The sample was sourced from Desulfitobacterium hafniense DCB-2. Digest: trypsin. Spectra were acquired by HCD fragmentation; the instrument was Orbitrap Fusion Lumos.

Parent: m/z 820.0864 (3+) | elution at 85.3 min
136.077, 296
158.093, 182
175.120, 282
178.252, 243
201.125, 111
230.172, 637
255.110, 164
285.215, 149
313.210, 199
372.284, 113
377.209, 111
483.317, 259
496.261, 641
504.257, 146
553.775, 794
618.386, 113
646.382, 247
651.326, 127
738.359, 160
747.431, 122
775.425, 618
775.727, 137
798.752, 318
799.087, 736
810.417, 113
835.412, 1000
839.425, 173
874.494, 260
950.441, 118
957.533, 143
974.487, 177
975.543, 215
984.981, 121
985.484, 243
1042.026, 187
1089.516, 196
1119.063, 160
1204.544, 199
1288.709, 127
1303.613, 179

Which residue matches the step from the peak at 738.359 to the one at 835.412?
Gap: 97.053 | Match: proline (P) | Residue mass: 97.053

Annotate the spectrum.
* 136.077 = Imm-Y
* 158.093 = y1-17
* 175.120 = y1
* 201.125 = int(VT)
* 230.172 = cleaved tag
* 377.209 = b1
* 483.317 = b3-64
* 496.261 = y9^2+
* 504.257 = y5
* 553.775 = y10^2+
* 646.382 = b4-64
* 651.326 = y6
* 738.359 = y7
* 775.425 = b5-64
* 798.752 = prec-64^3+
* 799.087 = prec-64^3+ M+1
* 810.417 = y15^2+
* 835.412 = y8
* 839.425 = b5
* 874.494 = b6-64
* 974.487 = y9-17
* 975.543 = b7-64
* 984.981 = y18^2+
* 985.484 = y18^2+ M+1
* 1089.516 = y10-17
* 1204.544 = y11-17
* 1288.709 = b10-64
* 1303.613 = y12-17

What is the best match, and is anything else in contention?
(+229.16)-M(+15.99)LGYEVTVVDDRPSFANSGR, firm

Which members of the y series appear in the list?
y1, y5, y6, y7, y8, y9, y10, y15 and y18.

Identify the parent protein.
Xanthine dehydrogenase (Dhaf_3138, B8G0A0), residues 230 to 249.